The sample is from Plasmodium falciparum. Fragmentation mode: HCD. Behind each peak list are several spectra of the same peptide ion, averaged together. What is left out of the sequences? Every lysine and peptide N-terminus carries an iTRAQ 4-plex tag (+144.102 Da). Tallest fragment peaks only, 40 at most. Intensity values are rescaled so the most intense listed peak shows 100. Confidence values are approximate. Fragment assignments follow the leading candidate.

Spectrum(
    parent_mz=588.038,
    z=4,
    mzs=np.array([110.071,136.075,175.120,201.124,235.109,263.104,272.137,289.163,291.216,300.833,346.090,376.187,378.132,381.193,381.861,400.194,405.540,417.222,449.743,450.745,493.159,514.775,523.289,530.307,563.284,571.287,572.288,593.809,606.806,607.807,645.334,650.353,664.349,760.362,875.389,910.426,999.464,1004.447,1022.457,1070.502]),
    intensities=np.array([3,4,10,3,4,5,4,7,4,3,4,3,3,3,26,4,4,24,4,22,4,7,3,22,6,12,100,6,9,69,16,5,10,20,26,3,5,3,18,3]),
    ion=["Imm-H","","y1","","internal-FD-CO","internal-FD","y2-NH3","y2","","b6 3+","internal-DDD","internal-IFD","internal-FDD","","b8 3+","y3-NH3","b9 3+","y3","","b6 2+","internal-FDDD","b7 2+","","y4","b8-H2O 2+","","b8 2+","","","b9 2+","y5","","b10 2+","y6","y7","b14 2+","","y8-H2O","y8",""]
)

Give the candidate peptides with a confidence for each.
1. SHSKGDQDAIFDDDIQNR | 0.99

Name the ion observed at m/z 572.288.
m/z 572.288: b8 2+, the first 8 residues (SHSKGDQD), charge 2+.

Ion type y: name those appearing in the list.
y1, y2, y3, y4, y5, y6, y7 and y8.

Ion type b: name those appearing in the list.
b6, b7, b8, b9, b10 and b14.